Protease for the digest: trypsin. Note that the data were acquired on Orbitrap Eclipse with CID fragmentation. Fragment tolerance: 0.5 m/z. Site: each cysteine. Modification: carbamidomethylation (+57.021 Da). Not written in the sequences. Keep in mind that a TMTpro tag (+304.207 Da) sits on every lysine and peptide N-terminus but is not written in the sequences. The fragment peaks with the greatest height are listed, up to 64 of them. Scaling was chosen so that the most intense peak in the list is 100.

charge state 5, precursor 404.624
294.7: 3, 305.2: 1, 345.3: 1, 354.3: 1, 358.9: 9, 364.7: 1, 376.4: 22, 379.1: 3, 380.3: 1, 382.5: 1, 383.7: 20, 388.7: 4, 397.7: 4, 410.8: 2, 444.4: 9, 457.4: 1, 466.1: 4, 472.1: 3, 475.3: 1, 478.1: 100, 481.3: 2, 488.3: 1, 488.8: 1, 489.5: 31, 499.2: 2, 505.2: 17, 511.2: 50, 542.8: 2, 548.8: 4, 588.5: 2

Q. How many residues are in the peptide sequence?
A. 15 residues in total.

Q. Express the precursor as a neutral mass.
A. That works out to 2018.084 Da: (m/z − 1.00728) × 5.

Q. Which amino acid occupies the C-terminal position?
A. R, arginine.

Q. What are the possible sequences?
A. ALVTTHHLMVHGNER
Conf.: 0.98

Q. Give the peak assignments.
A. y12+++ or y8++ 478.1, y13+++ 511.2, b2 489.5, b1 376.4, y13-H2O+++ 505.2, y11+++ 444.4, b3 588.5

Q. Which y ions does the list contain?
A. y11 and y13.

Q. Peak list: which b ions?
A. b1, b2 and b3.